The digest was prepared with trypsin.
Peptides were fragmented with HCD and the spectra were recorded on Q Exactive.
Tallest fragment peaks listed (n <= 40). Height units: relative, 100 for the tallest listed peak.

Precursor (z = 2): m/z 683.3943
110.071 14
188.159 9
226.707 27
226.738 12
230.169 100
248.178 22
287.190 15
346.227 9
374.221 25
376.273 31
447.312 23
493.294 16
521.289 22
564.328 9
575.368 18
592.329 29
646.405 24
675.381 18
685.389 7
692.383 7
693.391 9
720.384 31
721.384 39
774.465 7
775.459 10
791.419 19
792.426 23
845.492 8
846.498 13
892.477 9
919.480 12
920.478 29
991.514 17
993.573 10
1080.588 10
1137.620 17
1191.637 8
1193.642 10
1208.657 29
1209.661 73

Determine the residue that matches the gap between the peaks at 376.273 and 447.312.
Measured gap 71.039 versus residue mass 71.037: a match to alanine (A).

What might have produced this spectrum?
1) [+229.1629]-GSFAQAQAK[+229.1629] (near certain, 99%)

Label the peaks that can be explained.
| m/z | ion |
|---|---|
| 230.169 | tag ion |
| 287.190 | b1 |
| 346.227 | a2 |
| 374.221 | b2 |
| 376.273 | y1 |
| 447.312 | y2 |
| 493.294 | a3 |
| 521.289 | b3 |
| 564.328 | a4 |
| 575.368 | y3 |
| 592.329 | b4 |
| 646.405 | y4 |
| 692.383 | a5 |
| 720.384 | b5 |
| 774.465 | y5 |
| 791.419 | b6 |
| 845.492 | y6 |
| 919.480 | b7 |

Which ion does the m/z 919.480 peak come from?
Assignment for m/z 919.480: b7, i.e. the first 7 residues (GSFAQAQ), charge 1+.

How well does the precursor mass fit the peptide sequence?
By calculation the m/z is 683.3982, which means an error of -5.7 ppm.

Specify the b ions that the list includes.
b1, b2, b3, b4, b5, b6 and b7.

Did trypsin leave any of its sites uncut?
Missed sites: 0.